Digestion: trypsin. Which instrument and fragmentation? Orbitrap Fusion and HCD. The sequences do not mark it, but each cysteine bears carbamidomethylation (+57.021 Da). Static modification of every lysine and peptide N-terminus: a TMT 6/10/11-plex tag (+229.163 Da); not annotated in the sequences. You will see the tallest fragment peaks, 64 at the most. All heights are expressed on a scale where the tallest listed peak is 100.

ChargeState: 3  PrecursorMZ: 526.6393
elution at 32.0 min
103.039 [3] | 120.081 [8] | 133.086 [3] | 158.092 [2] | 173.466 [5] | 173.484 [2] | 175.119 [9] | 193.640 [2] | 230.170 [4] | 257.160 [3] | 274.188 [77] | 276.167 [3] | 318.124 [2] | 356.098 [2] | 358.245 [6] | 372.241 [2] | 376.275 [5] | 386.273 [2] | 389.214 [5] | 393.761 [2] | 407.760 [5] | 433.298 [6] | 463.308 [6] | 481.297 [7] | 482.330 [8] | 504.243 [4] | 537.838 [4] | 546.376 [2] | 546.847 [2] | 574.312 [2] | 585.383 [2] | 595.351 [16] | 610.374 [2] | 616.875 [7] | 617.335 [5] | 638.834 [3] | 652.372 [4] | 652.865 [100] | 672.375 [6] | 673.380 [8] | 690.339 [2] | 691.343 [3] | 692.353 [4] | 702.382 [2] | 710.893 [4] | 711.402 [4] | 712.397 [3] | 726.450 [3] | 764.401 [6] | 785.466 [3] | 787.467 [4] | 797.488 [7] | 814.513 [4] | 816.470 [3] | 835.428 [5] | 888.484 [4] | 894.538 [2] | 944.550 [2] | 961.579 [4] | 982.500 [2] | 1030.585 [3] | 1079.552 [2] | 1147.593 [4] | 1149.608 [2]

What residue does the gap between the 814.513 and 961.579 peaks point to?
The spacing comes out at 147.066. That corresponds to phenylalanine (F), residue mass 147.068.

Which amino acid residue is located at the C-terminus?
Arginine (R)

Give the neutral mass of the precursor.
Take the m/z, subtract 1.00728, multiply what remains by 3, and you get 1576.896 Da.

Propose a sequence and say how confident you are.
#1 RIPFAFLDDVR | 99%

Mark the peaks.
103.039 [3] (none) | 120.081 [8] (Imm-F) | 133.086 [3] (none) | 158.092 [2] (y1-NH3) | 173.466 [5] (none) | 173.484 [2] (none) | 175.119 [9] (y1) | 193.640 [2] (b1++) | 230.170 [4] (tag ion) | 257.160 [3] (y2-NH3) | 274.188 [77] (y2) | 276.167 [3] (none) | 318.124 [2] (none) | 356.098 [2] (none) | 358.245 [6] (none) | 372.241 [2] (b4++) | 376.275 [5] (none) | 386.273 [2] (b1) | 389.214 [5] (y3) | 393.761 [2] (none) | 407.760 [5] (b5++) | 433.298 [6] (none) | 463.308 [6] (none) | 481.297 [7] (b6++) | 482.330 [8] (b2-NH3) | 504.243 [4] (y4) | 537.838 [4] (b7++) | 546.376 [2] (none) | 546.847 [2] (none) | 574.312 [2] (none) | 585.383 [2] (none) | 595.351 [16] (b8++) | 610.374 [2] (none) | 616.875 [7] (none) | 617.335 [5] (none) | 638.834 [3] (none) | 652.372 [4] (none) | 652.865 [100] (b9++) | 672.375 [6] (none) | 673.380 [8] (none) | 690.339 [2] (none) | 691.343 [3] (internal PFAFLD) | 692.353 [4] (none) | 702.382 [2] (none) | 710.893 [4] (none) | 711.402 [4] (none) | 712.397 [3] (none) | 726.450 [3] (b4-NH3) | 764.401 [6] (y6) | 785.466 [3] (none) | 787.467 [4] (none) | 797.488 [7] (b5-NH3) | 814.513 [4] (b5) | 816.470 [3] (none) | 835.428 [5] (y7) | 888.484 [4] (none) | 894.538 [2] (none) | 944.550 [2] (b6-NH3) | 961.579 [4] (b6) | 982.500 [2] (y8) | 1030.585 [3] (none) | 1079.552 [2] (y9) | 1147.593 [4] (none) | 1149.608 [2] (none)

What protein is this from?
R-SNARE protein, VAMP71-family (CHLRE_06g278172v5, A0A2K3DP36), residues 77 to 87.

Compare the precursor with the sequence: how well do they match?
Expected m/z 526.6382; deviation +2.0 ppm.

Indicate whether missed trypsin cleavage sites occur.
After R1; 1 in total.